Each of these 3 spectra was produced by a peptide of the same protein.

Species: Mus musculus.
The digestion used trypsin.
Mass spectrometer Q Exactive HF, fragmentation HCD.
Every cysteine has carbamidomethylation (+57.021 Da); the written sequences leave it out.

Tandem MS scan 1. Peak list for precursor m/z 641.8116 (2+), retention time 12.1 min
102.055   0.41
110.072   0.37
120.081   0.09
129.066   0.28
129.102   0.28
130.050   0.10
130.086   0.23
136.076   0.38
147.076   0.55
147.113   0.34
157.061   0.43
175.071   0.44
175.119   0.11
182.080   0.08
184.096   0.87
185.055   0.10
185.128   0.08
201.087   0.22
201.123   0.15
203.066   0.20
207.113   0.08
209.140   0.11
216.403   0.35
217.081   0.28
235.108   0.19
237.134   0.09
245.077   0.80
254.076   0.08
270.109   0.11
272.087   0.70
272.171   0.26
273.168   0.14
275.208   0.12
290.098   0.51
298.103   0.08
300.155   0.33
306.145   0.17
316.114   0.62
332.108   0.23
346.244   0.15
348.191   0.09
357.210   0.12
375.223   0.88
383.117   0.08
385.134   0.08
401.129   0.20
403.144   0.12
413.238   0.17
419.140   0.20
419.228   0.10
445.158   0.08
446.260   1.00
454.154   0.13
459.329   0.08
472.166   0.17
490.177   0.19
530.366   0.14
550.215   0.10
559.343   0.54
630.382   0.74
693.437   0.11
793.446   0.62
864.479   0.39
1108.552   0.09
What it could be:
1. SSDEAYAIAK(succ)K | 99%
Explained peaks: 446.260: y3 | 375.223: y2 | 245.077: internal-DE | 630.382: y5 | 272.087: b3-18 | 793.446: y6 | 316.114: internal-DEA | 147.076: a2 | 559.343: y4 | 290.098: b3 | 175.071: b2 | 157.061: b2-18 | 102.055: imm(E) | 864.479: y7 | 136.076: imm(Y) | 147.113: y1 | 300.155: internal-AK(succ) | 129.102: y1-18 | 217.081: internal-DE-28 | 332.108: internal-SDE | 130.086: y1-17 | 201.087: internal-EA | 419.140: b4 | 401.129: b4-18 | 203.066: internal-SD | 490.177: b5 | 235.108: internal-AY | 306.145: internal-AYA | 472.166: b5-18 | 413.238: internal-IAK(succ) | 357.210: y2-18 | 403.144: internal-SDEA | 419.228: internal-AYAI | 185.055: internal-SD-18 | 1108.552: y9 | 348.191: internal-YAI | 298.103: internal-DEA-18 | 185.128: internal-AI | 207.113: internal-AY-28

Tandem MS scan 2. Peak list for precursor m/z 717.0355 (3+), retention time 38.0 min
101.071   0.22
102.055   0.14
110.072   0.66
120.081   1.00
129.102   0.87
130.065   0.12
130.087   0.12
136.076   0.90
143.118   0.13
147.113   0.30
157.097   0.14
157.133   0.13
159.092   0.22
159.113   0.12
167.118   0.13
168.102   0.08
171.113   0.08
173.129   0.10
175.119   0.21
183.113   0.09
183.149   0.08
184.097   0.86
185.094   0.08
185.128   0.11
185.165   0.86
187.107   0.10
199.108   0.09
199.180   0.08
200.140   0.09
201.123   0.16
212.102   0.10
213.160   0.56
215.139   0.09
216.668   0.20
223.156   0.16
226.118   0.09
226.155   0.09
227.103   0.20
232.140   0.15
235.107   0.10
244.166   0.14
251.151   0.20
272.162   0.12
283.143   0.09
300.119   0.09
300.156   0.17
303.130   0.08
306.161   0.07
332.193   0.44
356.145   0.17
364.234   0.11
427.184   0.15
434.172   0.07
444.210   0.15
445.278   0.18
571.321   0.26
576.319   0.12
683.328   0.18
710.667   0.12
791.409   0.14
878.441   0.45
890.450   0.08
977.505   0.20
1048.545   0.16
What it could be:
1. IVFSPEEAK(succ)AVSSQMIGQK | 99%
Explained peaks: 120.081: imm(F) | 129.102: y1-18 | 185.165: a2 | 213.160: b2 | 878.441: y8 | 332.193: y3 | 147.113: y1 | 101.071: imm(Q) | 977.505: y9 | 445.278: y4 | 356.145: internal-PEE | 1048.545: y10 | 427.184: internal-PEEA | 791.409: y7 | 102.055: imm(E) | 576.319: y5 | 130.087: y1-17 | 303.130: internal-SSQ | 434.172: internal-SSQM

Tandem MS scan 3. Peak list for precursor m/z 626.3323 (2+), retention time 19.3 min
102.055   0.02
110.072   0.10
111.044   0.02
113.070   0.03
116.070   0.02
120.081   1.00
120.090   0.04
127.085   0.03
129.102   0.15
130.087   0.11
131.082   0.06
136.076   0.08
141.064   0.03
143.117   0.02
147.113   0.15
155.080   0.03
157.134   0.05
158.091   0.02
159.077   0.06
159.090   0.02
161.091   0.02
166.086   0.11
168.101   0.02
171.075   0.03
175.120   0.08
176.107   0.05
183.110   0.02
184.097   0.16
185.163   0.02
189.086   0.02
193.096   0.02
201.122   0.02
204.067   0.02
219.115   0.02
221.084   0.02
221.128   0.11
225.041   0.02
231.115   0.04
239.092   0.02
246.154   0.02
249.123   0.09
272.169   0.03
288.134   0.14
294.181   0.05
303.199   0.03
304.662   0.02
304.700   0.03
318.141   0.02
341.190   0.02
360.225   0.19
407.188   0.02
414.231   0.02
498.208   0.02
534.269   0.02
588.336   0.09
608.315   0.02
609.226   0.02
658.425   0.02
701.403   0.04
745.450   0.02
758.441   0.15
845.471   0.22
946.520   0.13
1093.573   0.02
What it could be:
1. GTFTSGLK(succ)GGVK | 99%
Explained peaks: 120.081: imm(F) | 845.471: y8 | 360.225: y4 | 129.102: y1-18 | 147.113: y1 | 758.441: y7 | 288.134: b3-18 | 946.520: y9 | 221.128: internal-TF-28 | 130.087: y1-17 | 588.336: y5 | 249.123: internal-TF | 159.077: b2 | 131.082: a2 | 231.115: internal-TF-18 | 141.064: b2-18 | 171.075: internal-TS-18 | 303.199: y3 | 407.188: b4 | 161.091: internal-TS-28 | 189.086: internal-TS | 414.231: y8-18^2

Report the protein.
Succinate--CoA ligase [ADP-forming] subunit beta, mitochondrial (Sucla2, Q9Z2I9).

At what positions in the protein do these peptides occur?
SSDEAYAIAKK (79-89), GTFTSGLKGGVK (109-120), IVFSPEEAKAVSSQMIGQK (121-139).

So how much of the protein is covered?
42 of 463 residues, which is 9%.